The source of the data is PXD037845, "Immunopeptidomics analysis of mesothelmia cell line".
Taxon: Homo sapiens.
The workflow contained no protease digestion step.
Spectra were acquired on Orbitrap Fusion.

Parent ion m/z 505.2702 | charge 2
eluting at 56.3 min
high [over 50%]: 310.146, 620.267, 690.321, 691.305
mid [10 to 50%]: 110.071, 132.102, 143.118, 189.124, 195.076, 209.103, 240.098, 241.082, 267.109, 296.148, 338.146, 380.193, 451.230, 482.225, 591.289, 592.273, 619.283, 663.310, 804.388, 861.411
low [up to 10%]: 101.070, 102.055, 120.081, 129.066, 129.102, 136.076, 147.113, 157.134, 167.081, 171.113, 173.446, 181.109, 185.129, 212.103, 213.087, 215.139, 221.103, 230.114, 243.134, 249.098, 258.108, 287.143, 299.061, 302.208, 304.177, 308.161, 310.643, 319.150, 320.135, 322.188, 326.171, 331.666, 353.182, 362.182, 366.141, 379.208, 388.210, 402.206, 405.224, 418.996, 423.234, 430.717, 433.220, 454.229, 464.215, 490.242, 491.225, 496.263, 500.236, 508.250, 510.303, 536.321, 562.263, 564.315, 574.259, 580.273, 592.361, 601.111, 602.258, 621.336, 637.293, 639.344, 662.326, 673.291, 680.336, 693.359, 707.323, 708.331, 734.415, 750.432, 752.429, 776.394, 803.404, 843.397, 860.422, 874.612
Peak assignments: 101.070 = a1 | 102.055 = immonium E | 110.071 = immonium H | 132.102 = y1 | 157.134 = int(AL-CO) | 171.113 = y2-H2O | 181.109 = int(HA-CO) | 185.129 = int(AL) | 189.124 = y2 | 209.103 = int(HA) | 215.139 = int(EI-CO) | 230.114 = a2 | 240.098 = b2-H2O | 241.082 = b2-NH3 | 243.134 = int(EI) | 249.098 = int(EH-H2O) | 258.108 = b2 | 267.109 = int(EH) | 302.208 = y3 | 310.146 = b5-H2O 2+ | 319.150 = b5 2+ | 320.135 = int(EHA-H2O) | 322.188 = int(HAL) | 338.146 = int(EHA) | 353.182 = b3-H2O | 362.182 = int(IEH-H2O) | 379.208 = int(HALG) | 380.193 = int(IEH) | 402.206 = b7-H2O 2+ | 430.717 = b8-H2O 2+ | 451.230 = int(IEHA) | 482.225 = b4-H2O | 496.263 = parent-H2O 2+ | 500.236 = b4 | 510.303 = y5 | 619.283 = b5-H2O | 620.267 = b5-NH3 | 621.336 = y6-H2O | 637.293 = b5 | 639.344 = y6 | 680.336 = a6 | 690.321 = b6-H2O | 691.305 = b6-NH3 | 708.331 = b6 | 734.415 = y7-H2O | 752.429 = y7 | 803.404 = b7-H2O | 804.388 = b7-NH3 | 860.422 = b8-H2O | 861.411 = b8-NH3
Best candidate: QEIEHALGL (high)
Theoretical neutral mass: 1008.5240 Da
Error: +1.8 ppm
Intensity explained: 73%
Bond coverage: 7 of 8
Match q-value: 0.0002
Source protein: Exocyst complex component 4 (EXOC4, Q96A65)
Protein positions: 508-516
Taxon: Homo sapiens
Order not fixed by the main ion series: Q1-E2